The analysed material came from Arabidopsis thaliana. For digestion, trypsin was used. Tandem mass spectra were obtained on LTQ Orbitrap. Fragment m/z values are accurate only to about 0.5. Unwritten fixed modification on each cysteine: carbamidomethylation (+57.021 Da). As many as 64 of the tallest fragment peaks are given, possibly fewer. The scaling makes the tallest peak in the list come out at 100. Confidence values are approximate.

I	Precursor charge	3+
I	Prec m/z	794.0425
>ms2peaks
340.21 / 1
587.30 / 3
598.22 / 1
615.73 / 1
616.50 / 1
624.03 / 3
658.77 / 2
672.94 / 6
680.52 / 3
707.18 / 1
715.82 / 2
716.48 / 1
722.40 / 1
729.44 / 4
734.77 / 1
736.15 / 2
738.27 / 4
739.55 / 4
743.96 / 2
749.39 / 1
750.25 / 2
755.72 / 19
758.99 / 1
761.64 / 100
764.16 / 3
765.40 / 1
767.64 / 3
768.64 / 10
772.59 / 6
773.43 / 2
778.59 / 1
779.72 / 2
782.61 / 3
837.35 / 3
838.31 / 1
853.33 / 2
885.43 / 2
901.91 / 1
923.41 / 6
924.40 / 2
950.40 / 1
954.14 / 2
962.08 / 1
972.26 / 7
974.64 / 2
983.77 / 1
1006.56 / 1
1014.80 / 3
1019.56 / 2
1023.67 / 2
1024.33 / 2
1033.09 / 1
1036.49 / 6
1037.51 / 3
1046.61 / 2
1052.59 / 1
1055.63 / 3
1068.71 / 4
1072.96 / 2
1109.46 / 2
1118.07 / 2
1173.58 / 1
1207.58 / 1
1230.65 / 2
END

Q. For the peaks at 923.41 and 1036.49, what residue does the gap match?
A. The separation is 113.08, consistent with leucine or isoleucine (L/I) at residue mass 113.08.

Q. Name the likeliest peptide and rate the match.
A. RNS[+79.9663]GVQDLSLGHLDTESSSVAK
Confidence: firm

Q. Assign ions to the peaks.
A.
- 587.30: y11(2+)
- 624.03: b12-H3PO4(2+)
- 680.52: b13-H3PO4(2+)
- 729.44: b13(2+)
- 738.27: b14-H3PO4(2+)
- 761.64: p-H3PO4(3+)
- 772.59: y15(2+)
- 923.41: y9
- 924.40: y9 isotope
- 972.26: y19(2+)
- 1036.49: y10
- 1055.63: y20(2+)
- 1068.71: b21-H3PO4(2+)

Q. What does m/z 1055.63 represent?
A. Identity of m/z 1055.63: y20(2+) - the last 20 residues (SGVQDLSLGHLDTESSSVAK), charge 2+.

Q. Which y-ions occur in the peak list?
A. y9, y10, y11, y15, y19 and y20.

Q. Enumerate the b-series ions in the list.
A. b13.

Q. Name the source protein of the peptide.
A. E3 ubiquitin-protein ligase At1g12760 (At1g12760, Q9LN71), residues 193 to 214; it is shared, with other genes numbering 2.